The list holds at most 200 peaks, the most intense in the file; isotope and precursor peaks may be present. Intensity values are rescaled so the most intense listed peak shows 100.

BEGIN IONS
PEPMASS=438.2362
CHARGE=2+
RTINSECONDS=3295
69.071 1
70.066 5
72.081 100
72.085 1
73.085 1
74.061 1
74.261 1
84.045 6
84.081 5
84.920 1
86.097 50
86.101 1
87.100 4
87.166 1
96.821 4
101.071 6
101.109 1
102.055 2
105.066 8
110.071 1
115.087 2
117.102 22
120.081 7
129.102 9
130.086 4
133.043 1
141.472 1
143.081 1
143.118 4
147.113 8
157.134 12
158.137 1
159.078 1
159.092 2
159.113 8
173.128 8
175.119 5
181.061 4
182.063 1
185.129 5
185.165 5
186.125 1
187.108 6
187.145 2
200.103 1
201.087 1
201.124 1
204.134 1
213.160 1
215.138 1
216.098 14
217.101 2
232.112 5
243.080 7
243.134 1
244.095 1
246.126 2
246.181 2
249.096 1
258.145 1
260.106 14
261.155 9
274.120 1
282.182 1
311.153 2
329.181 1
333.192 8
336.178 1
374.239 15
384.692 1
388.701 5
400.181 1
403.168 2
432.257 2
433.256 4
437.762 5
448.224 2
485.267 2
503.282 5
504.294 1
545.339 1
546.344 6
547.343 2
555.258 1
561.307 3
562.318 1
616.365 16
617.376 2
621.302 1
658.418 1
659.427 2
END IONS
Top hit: VC(+57.02)LELGGK
How sure: high
Formula: C37H66N10O12S; Theoretical neutral mass: 874.4582 Da; Precursor mass error: -0.4 ppm; Share of listed intensity explained: 58%; Cleavages seen: 7 of 7; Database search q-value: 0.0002; Protein's organism: Escherichia coli
Fragment assignments: y1 147.113 | y2 204.134 | y3 261.155 | y4 374.239 | y5 503.282 | y6 616.365 | y7 2+ 388.701 | b2 260.106 | y1-H2O 129.102 | y1-NH3 130.086 | y2-H2O 186.125 | y2-NH3 187.108 | y5-H2O 485.267 | a2 232.112 | internal-LE-CO 215.138 | internal-LE 243.134 | internal-C(+57.02)L-CO 246.126 | internal-C(+57.02)L 274.120 | internal-C(+57.02)LE 403.168 | imm V 72.081 | imm E-H2O 84.045 | imm K-NH3 84.081 | imm L/I 86.097 | imm K 101.109 | imm E 102.055 | imm C(cam) 133.043 | imm V isotope 73.085 | imm L/I isotope 87.100

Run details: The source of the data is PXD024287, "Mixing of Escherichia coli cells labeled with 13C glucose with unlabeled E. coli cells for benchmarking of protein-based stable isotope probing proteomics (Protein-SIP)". The sample was obtained from Escherichia coli. Sample conditions: strain: K-12; material: cell pellet; medium: M9 minimal medium with glucose. For digestion, trypsin was used. Fragmentation by HCD; spectra measured on Q Exactive Plus.